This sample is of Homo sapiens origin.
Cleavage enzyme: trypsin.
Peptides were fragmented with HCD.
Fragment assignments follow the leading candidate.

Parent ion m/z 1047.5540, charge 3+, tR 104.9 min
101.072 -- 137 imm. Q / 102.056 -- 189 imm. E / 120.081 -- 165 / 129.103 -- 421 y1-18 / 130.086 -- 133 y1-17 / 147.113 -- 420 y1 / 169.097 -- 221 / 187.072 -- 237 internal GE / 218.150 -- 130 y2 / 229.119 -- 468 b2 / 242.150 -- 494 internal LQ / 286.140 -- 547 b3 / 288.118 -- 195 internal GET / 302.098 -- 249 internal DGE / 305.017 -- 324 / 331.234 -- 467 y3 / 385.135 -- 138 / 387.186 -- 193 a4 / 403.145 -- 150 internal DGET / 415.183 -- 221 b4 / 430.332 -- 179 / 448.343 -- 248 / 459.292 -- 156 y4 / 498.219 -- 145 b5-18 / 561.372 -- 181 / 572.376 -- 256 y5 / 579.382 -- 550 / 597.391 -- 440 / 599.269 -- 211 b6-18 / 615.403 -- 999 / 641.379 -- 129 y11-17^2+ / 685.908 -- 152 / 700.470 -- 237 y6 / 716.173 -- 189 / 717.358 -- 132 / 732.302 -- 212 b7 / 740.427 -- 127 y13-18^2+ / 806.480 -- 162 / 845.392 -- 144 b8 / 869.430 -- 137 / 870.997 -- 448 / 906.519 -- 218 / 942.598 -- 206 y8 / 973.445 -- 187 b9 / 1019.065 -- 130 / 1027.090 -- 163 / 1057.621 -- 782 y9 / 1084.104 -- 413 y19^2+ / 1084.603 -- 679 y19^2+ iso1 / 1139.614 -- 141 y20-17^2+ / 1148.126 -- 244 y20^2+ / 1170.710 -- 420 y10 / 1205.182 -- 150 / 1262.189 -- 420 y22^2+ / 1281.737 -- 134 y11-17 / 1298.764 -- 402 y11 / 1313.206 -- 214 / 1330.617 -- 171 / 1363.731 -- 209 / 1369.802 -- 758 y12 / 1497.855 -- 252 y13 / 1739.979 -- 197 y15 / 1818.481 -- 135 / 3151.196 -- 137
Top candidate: LDGETTDLQDQIAELQAQIDELKLQLAK isolated at M+1 0.90
Modified residues: none
Chemical formula: C135H227N35O50
Monoisotopic mass: 3138.6296 Da
Bonds covered: 20 of 27
Precursor neutral mass: 3139.640 Da (M+1 peak)
Stretches of unproven order: L1-D2, D10-A13, E14-L15, E21-L22